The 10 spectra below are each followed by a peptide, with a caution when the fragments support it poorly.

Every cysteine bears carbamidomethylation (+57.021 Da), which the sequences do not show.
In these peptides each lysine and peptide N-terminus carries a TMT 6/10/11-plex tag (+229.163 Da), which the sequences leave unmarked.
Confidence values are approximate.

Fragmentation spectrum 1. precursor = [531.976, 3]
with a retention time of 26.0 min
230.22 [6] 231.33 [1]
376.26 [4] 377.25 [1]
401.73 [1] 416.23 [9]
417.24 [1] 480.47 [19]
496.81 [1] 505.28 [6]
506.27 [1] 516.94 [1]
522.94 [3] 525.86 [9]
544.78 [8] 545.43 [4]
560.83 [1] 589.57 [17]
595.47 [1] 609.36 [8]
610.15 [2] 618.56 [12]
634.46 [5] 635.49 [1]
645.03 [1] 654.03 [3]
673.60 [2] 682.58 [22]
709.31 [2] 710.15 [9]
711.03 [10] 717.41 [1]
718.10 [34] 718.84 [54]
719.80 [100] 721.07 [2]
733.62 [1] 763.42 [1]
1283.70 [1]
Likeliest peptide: GEGKEEEK as its M+1 isotope - very high, 99%
PTMs: only the fixed ones
Chemical formula: C60[13C]12H120N13[15N]3O23
Annotation: {"y1": 376.26, "y2": 505.28, "y3": 634.46, "y4": 763.42, "y6²⁺": 589.57, "y7²⁺": 654.03, "b2": 416.23, "b5²⁺": 480.47, "b6²⁺": 544.78, "b7²⁺": 609.36, "precursor-H2O³⁺": 525.86, "y1 M+1": 377.25, "b2 M+1": 417.24, "y2 M+1": 506.27, "y3 M+1": 635.49}

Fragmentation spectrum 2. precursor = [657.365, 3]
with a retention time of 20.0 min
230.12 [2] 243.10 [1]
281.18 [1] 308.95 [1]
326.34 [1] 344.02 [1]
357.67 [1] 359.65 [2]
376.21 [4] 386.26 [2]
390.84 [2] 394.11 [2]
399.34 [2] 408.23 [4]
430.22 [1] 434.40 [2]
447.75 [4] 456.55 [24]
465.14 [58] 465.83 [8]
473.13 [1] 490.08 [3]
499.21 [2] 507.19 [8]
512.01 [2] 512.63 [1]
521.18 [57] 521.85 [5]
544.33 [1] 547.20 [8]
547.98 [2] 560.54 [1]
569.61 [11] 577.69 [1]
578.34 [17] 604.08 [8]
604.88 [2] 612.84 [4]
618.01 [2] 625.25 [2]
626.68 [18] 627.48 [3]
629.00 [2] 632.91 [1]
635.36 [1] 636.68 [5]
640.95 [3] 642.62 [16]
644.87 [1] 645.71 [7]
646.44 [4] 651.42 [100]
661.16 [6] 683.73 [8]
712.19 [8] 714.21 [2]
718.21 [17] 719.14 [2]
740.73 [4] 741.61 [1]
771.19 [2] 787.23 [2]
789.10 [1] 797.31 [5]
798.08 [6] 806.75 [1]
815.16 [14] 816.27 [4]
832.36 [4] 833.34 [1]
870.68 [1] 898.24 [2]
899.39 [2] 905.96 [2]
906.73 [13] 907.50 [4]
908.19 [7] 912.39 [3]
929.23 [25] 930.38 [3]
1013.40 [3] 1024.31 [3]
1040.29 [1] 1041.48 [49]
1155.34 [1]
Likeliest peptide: RVATGTPEPNGGGGNK - very high, 99%
PTMs: only the fixed ones
Chemical formula: C77[13C]8H142N24[15N]2O27
Annotation: {"y1": 376.21, "y2": 490.08, "y3": 547.20, "y4": 604.08, "y5": 661.16, "y6": 718.21, "y7": 832.36, "y8": 929.23, "y8²⁺": 465.14, "y10²⁺": 578.34, "b5": 714.21, "b7": 912.39, "b8": 1041.48, "b8²⁺": 521.18, "b10²⁺": 626.68, "b12²⁺": 683.73, "b13²⁺": 712.19, "b14²⁺": 740.73, "b6-H2O": 797.31, "b7²⁺ or y8-NH3²⁺": 456.55, "b6 or y7-NH3": 815.16, "precursor-H2O³⁺": 651.42, "y4 M+1": 604.88, "y6 M+1": 719.14, "y7 M+1": 833.34, "y8 M+1": 930.38}

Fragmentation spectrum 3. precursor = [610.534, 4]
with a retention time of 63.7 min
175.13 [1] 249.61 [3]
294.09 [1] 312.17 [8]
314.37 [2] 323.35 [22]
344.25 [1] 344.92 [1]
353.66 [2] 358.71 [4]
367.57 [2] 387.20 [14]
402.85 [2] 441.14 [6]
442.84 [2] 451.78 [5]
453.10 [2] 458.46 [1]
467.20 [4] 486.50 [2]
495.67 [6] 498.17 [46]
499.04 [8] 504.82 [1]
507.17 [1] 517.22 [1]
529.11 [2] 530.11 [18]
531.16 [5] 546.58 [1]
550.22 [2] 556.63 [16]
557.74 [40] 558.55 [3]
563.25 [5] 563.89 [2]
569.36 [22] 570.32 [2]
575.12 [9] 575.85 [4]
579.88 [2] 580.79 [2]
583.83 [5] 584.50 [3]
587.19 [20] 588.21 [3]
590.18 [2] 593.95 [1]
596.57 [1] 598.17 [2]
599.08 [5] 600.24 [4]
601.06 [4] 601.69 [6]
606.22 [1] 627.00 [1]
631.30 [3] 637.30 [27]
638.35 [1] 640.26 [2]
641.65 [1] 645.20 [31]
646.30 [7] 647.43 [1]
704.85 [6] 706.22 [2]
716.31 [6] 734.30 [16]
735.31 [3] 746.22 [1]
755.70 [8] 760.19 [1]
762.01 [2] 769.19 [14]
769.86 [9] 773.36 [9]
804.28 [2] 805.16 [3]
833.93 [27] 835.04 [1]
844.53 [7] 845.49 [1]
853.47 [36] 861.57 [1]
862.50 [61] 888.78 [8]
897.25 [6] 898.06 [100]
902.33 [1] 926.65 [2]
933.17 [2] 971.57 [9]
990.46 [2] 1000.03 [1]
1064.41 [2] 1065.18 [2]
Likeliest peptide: NAN[+0.9840]GFPYREEEEGAFGEHR - moderate, 75%; N[+0.9840]ANGFPYREEEEGAFGEHR - very low, 20%
Positional isomers that this scan does not fully resolve.
Annotation, taking the likeliest candidate: {"y2": 312.17, "y3": 441.14, "y4": 498.17, "y4²⁺": 249.61, "y5²⁺": 323.35, "y7": 773.36, "y10²⁺": 580.79, "y14²⁺": 853.47, "b3": 530.11, "b4": 587.19, "b5": 734.30, "b8²⁺": 575.85, "b10²⁺": 704.85, "b11²⁺": 769.19, "b12²⁺": 833.93, "b13²⁺": 862.50, "b14²⁺": 898.06, "b15²⁺": 971.57, "a2 or y7²⁺": 387.20, "y14³⁺ or b4-H2O": 569.36, "y5 or y11²⁺": 645.20, "y4 M+1": 499.04, "b3 M+1": 531.16, "b4 M+1": 588.21, "b5 M+1": 735.31}

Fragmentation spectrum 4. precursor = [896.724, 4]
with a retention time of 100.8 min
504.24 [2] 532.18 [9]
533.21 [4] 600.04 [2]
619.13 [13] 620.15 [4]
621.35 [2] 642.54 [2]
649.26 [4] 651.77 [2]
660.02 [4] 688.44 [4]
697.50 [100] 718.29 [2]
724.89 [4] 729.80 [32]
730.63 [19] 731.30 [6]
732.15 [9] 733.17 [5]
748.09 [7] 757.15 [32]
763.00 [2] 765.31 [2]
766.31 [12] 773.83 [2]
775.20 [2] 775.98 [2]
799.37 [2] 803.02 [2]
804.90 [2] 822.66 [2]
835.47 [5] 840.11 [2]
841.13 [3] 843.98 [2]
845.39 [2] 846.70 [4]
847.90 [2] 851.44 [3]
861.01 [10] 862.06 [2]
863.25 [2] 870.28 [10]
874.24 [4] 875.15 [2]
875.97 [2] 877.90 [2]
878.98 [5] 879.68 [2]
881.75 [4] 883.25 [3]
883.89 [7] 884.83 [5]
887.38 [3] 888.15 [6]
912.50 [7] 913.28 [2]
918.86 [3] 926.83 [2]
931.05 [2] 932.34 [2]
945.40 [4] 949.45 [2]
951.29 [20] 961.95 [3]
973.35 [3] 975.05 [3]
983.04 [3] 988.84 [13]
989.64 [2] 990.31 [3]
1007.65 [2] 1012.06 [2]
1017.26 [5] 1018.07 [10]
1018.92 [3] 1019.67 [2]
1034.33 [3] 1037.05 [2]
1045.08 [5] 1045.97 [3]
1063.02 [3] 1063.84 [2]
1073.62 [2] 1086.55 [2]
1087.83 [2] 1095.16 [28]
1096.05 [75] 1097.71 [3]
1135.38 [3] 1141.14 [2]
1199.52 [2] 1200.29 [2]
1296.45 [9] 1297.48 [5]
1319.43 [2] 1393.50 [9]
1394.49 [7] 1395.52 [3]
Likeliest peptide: EVCWEQQLRPGGPGPPATPPPALDALSPFLR as its M+1 isotope - very high, 99%
PTMs: only the fixed ones
Chemical formula: C160[13C]4H253N42[15N]O45S
Annotation: {"y4": 532.18, "y5": 619.13, "y6": 732.15, "y11": 1199.52, "y12": 1296.45, "y13": 1393.50, "y13²⁺": 697.50, "b9²⁺": 729.80, "b18²⁺": 1096.05, "y4 M+1": 533.21, "y5 M+1": 620.15, "y6 M+1": 733.17, "y12 M+1": 1297.48, "y13 M+1": 1394.49}

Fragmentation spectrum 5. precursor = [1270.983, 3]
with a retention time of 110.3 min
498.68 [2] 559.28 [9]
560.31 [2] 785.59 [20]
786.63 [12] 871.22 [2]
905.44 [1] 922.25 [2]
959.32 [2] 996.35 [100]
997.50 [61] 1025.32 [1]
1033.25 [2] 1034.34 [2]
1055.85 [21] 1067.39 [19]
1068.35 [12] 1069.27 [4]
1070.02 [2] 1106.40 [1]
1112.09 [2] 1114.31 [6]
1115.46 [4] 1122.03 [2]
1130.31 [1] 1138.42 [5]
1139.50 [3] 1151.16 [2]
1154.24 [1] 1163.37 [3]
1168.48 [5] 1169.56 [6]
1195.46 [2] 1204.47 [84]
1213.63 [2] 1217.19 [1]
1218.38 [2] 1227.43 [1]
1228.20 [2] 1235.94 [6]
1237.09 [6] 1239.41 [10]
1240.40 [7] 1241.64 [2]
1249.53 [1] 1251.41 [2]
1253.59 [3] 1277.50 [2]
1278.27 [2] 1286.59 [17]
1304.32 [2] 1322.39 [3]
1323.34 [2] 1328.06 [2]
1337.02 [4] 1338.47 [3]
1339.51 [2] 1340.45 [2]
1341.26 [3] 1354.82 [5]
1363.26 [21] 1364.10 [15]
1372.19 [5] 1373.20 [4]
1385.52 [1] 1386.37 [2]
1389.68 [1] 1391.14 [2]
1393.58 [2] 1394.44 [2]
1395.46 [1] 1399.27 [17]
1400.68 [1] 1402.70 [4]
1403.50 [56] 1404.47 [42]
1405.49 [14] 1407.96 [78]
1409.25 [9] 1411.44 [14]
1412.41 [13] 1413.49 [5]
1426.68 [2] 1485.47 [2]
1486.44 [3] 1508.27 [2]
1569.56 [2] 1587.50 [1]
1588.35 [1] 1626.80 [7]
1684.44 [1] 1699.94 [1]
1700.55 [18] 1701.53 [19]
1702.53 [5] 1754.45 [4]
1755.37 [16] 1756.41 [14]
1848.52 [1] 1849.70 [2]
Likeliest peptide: LGCSPTNGNSSVPSLPDNNALFVTAAPPSGVPSSIR as its M+1 isotope - high, 85%
PTMs: only the fixed ones
Chemical formula: C161[13C]4H266N45[15N]O55S
Annotation: {"y5": 559.28, "y10": 996.35, "y10²⁺": 498.68, "y11": 1067.39, "y12": 1138.42, "y13": 1239.41, "y14": 1338.47, "y15": 1485.47, "y21²⁺": 1055.85, "y24²⁺": 1204.47, "y25²⁺": 1253.59, "b12": 1403.50, "b15": 1700.55, "b25²⁺": 1372.19, "b26²⁺": 1407.96, "b25-H2O²⁺": 1363.26, "b23²⁺ or b11-H2O": 1286.59, "y10 M+1": 997.50, "y11 M+1": 1068.35, "y12 M+1": 1139.50, "y13 M+1": 1240.40, "y14 M+1": 1339.51, "b12 M+1": 1404.47, "b15 M+1": 1701.53}

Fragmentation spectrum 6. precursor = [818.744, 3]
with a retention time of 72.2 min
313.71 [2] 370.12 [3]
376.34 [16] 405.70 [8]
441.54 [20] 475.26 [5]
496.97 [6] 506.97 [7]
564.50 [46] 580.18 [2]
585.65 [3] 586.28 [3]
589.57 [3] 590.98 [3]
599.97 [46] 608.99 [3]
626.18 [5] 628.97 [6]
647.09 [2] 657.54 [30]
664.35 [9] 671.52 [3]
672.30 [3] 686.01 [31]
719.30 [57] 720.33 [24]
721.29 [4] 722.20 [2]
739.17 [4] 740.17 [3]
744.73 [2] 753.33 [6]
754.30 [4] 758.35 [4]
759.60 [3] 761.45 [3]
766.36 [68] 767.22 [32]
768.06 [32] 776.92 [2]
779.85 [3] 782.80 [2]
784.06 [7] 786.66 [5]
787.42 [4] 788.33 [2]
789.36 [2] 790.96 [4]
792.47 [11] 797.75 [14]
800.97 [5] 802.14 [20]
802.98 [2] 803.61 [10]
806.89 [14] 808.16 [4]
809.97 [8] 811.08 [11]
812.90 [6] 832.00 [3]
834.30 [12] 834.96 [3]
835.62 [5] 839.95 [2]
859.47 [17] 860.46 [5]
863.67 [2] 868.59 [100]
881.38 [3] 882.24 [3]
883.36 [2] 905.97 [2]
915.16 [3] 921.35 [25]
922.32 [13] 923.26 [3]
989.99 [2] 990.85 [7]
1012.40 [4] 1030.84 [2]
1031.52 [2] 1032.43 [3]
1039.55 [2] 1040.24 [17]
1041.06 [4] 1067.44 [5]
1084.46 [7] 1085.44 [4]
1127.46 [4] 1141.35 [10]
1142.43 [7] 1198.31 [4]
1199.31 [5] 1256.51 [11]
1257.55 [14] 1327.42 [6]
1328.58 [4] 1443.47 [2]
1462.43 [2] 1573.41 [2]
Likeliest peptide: CVHLAAMDAN[+0.9840]GYSDPFVK - very high, 98%
PTMs: deamidation on N10
Chemical formula: C103[13C]8H170N24[15N]2O32S2
Annotation: {"y1": 376.34, "y2": 475.26, "y4": 719.30, "y5": 834.30, "y6": 921.35, "y7": 1084.46, "y8": 1141.35, "y9": 1256.51, "y10²⁺": 664.35, "b3": 626.18, "b4²⁺": 370.12, "b6": 881.38, "b6²⁺": 441.54, "b7": 1012.40, "b8": 1127.46, "b8²⁺": 564.50, "b9²⁺": 599.97, "b10²⁺": 657.54, "b11²⁺": 686.01, "b13²⁺": 811.08, "b14²⁺": 868.59, "b17²⁺": 1040.24, "y7-NH3": 1067.44, "b14-H2O²⁺": 859.47, "b13-H2O²⁺ or b13-NH3²⁺": 802.14, "y4 M+1": 720.33, "y6 M+1": 922.32, "y7 M+1": 1085.44, "y8 M+1": 1142.43}

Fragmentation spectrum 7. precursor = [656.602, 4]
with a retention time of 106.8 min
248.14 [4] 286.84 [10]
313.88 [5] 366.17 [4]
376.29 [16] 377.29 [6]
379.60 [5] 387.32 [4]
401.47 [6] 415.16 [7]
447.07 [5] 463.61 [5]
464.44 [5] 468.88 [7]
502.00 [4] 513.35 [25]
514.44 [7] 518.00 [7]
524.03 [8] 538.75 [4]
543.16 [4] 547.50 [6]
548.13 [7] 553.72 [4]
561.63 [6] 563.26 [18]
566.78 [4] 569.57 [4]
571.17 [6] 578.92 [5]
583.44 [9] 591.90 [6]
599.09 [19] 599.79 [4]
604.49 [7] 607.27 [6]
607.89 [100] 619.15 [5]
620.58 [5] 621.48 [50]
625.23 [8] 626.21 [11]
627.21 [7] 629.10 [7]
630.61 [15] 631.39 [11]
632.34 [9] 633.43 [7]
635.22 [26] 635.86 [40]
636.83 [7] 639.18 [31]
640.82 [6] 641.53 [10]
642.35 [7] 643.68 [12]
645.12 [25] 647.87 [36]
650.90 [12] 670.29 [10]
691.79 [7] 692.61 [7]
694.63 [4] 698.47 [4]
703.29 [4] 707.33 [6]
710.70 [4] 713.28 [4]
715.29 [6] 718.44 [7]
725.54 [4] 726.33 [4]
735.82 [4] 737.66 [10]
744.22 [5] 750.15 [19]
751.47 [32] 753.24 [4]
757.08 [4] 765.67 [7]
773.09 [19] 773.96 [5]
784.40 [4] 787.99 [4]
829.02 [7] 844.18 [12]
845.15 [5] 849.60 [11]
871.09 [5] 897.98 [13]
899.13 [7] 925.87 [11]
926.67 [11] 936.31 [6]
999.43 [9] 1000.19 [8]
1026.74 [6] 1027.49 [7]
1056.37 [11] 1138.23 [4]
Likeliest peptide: RAN[+0.9840]GEAPPAFPYWYFLHK - high, 90%
PTMs: deamidation on N3
Chemical formula: C122[13C]8H181N27[15N]2O29
Annotation: {"y1": 376.29, "y2": 513.35, "y3": 626.21, "y7²⁺": 643.68, "y11²⁺": 849.60, "y12²⁺": 897.98, "y12³⁺": 599.09, "b3²⁺": 286.84, "b10²⁺": 621.48, "b11²⁺": 670.29, "b12²⁺": 751.47, "b14²⁺": 925.87, "b15²⁺": 999.43, "b16²⁺": 1056.37, "b17³⁺": 750.15, "y1 M+1": 377.29, "y2 M+1": 514.44}

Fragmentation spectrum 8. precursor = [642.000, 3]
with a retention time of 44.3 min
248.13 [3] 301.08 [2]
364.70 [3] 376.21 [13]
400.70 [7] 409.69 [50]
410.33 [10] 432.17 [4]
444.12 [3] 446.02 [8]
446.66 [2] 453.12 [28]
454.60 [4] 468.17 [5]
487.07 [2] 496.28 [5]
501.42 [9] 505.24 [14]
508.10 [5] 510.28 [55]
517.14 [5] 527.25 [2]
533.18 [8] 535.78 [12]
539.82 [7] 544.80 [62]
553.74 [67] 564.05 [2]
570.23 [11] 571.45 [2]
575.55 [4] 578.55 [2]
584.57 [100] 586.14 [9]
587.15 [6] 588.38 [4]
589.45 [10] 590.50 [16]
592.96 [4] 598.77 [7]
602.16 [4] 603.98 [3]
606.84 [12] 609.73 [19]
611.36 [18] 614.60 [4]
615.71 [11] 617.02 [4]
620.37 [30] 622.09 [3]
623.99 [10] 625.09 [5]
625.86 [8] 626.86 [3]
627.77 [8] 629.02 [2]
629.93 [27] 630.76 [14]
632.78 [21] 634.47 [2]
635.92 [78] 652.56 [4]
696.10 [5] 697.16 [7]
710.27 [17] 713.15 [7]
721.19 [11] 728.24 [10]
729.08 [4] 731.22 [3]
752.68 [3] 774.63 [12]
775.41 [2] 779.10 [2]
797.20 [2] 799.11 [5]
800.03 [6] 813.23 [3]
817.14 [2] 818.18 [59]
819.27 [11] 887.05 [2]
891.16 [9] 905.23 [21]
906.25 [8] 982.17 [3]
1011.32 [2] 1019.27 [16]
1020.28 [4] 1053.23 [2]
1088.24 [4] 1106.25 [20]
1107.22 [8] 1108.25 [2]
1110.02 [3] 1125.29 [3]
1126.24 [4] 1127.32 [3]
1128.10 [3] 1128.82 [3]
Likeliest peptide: HTPYYQSPTDEK - very high, 99%
PTMs: only the fixed ones
Chemical formula: C81[13C]8H132N18[15N]2O27
Annotation: {"y1": 376.21, "y2": 505.24, "y3": 620.37, "y4": 721.19, "y5": 818.18, "y5²⁺": 409.69, "y6": 905.23, "y6²⁺": 453.12, "y7²⁺": 517.14, "y8²⁺": 598.77, "b2": 468.17, "b4": 728.24, "b5": 891.16, "b6": 1019.27, "b6²⁺": 510.28, "b7": 1106.25, "b7²⁺": 553.74, "b11²⁺": 774.63, "y2-H2O": 487.07, "b7-H2O²⁺": 544.80, "b10²⁺ or b4-H2O": 710.27, "precursor-H2O³⁺": 635.92, "b4 M+1": 729.08, "y5 M+1": 819.27, "y6 M+1": 906.25, "b6 M+1": 1020.28, "b7 M+1": 1107.22}

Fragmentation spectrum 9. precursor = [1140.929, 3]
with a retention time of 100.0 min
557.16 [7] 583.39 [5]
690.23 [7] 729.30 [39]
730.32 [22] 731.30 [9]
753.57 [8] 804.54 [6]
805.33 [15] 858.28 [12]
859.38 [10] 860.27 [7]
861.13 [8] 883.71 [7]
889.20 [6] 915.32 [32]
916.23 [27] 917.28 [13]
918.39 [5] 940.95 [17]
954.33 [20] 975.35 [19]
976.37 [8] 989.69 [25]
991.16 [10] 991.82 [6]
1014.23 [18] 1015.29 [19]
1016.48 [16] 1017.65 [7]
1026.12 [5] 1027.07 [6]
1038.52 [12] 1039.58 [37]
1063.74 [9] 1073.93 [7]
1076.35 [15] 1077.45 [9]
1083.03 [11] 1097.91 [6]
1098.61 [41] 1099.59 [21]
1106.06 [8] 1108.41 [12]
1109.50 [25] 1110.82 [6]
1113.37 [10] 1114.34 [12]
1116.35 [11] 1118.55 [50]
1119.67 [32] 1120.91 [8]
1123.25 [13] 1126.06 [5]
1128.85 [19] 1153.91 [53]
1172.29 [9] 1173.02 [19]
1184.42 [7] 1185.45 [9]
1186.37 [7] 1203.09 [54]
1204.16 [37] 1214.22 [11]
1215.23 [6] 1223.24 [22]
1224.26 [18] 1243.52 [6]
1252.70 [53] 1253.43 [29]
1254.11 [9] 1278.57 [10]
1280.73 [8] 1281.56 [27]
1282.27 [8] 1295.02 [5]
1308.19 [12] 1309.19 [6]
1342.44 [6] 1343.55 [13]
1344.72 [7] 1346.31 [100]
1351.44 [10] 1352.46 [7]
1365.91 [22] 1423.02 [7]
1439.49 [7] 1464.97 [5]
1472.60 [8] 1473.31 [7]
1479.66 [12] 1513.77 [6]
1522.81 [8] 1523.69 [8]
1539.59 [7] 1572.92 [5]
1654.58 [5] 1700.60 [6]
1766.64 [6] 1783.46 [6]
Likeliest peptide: VLDLDHNEISGTIEDTSGAFTGLDNLSK as its M+1 isotope - very high, 98%
PTMs: only the fixed ones
Chemical formula: C142[13C]8H241N35[15N]2O53
Annotation: {"y4": 690.23, "y5": 805.33, "y7": 975.35, "y8": 1076.35, "y11": 1351.44, "y13": 1539.59, "y14": 1654.58, "b3": 557.16, "b8²⁺": 583.39, "b9": 1278.57, "b12": 1523.69, "b15²⁺": 940.95, "b18²⁺": 1063.74, "b19²⁺": 1098.61, "b20²⁺": 1172.29, "b23²⁺": 1308.19, "b26²⁺": 1479.66, "b21²⁺ or y9": 1223.24, "y7 M+1": 976.37, "y8 M+1": 1077.45, "y11 M+1": 1352.46}

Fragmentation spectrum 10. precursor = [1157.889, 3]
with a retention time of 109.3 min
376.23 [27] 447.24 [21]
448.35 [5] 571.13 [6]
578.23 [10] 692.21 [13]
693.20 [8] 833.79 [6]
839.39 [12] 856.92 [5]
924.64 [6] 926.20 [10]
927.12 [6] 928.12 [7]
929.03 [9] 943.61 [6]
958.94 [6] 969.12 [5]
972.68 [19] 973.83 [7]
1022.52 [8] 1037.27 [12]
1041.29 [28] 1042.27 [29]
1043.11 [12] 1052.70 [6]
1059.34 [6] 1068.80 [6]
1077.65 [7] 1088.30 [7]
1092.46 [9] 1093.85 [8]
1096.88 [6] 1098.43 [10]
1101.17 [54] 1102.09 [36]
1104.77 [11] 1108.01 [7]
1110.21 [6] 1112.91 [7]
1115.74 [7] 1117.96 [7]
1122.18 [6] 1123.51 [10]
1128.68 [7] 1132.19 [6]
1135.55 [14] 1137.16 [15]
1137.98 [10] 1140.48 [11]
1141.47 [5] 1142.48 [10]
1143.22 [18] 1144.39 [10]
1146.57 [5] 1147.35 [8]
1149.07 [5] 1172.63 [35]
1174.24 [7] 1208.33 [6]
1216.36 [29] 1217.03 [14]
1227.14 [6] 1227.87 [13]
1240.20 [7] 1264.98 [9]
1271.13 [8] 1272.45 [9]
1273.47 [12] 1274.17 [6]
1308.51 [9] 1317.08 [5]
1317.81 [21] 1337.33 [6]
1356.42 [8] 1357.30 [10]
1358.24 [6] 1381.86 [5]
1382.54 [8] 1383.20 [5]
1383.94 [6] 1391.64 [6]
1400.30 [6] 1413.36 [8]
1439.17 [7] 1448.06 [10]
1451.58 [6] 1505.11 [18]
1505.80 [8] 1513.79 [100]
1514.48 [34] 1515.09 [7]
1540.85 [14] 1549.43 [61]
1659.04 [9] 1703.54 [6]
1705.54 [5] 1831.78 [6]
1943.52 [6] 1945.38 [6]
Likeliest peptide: LDLN[+0.9840]GNALGEEGCEQLQEVMDSFNMAK - moderate, 70%; LDLNGN[+0.9840]ALGEEGCEQLQEVMDSFNMAK - very low, 15%
Positional isomers that this scan does not fully resolve.
Annotation, taking the likeliest candidate: {"y1": 376.23, "y2": 447.24, "y3": 578.23, "y4": 692.21, "y5": 839.39, "y6": 926.20, "y8": 1172.63, "y17²⁺": 1123.51, "y20²⁺": 1272.45, "b3": 571.13, "b9": 1098.43, "b16²⁺": 972.68, "b18²⁺": 1101.17, "b21²⁺": 1273.47, "b22²⁺": 1317.08, "b24²⁺": 1448.06, "y7 or b8": 1041.29, "y19²⁺ or b20²⁺": 1216.36, "y2 M+1": 448.35, "y6 M+1": 927.12}

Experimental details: Origin (species): Mus musculus. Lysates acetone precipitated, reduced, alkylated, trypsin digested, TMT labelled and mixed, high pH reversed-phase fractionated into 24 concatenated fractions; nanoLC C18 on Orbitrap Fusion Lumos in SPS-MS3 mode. Proteins were cut into peptides with trypsin. Fragmentation: CID. Fragment tolerance: 0.5 m/z.